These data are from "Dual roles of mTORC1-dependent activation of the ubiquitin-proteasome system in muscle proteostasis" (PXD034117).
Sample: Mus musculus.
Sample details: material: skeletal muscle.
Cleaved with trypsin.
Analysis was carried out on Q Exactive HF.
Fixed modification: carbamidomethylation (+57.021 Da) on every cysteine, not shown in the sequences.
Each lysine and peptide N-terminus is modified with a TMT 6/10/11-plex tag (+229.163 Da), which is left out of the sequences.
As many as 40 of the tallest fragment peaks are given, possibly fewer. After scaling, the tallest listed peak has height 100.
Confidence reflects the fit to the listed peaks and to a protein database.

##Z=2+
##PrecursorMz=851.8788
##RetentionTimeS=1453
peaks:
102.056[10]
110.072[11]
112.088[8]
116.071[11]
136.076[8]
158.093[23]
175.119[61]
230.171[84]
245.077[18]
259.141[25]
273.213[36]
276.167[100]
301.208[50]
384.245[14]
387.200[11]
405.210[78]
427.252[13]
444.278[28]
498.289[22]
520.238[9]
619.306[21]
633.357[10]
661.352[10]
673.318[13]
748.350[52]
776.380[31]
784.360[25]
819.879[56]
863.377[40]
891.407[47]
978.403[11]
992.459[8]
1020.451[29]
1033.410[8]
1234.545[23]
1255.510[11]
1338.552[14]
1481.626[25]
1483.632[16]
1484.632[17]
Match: AM[+15.9949]NYDDEVDETR
Probability: 0.99
Mods: oxidation on M2
Elemental formula: C66[13C]4H108N17[15N]O29S
Monoisotopic mass: 1701.7355 Da
Mass error: +4.4 ppm
Cleavages seen: 10 of 11
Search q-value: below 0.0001
Protein match: Titin (Ttn, A2ASS6)
Residues: 33010-33021
Protein's organism: Mus musculus
Fragment ions: [(102.056, "imm(E)"), (112.088, "imm(R-NH3)"), (136.076, "imm(Y)"), (158.093, "y1-NH3"), (175.119, "y1"), (230.171, "cleaved tag"), (245.077, "int. DE"), (259.141, "y2-NH3"), (273.213, "a1"), (276.167, "y2"), (301.208, "b1"), (384.245, "b2-CH4SO"), (387.200, "y3-H2O"), (405.210, "y3"), (498.289, "b3-CH4SO"), (520.238, "y4"), (619.306, "y5"), (661.352, "b4-CH4SO"), (748.350, "y6"), (776.380, "b5-CH4SO"), (819.879, "precursor-CH4SO++"), (863.377, "y7"), (891.407, "b6-CH4SO"), (978.403, "y8"), (1020.451, "b7-CH4SO"), (1234.545, "b9-CH4SO"), (1255.510, "y10"), (1338.552, "y11-CH4SO")]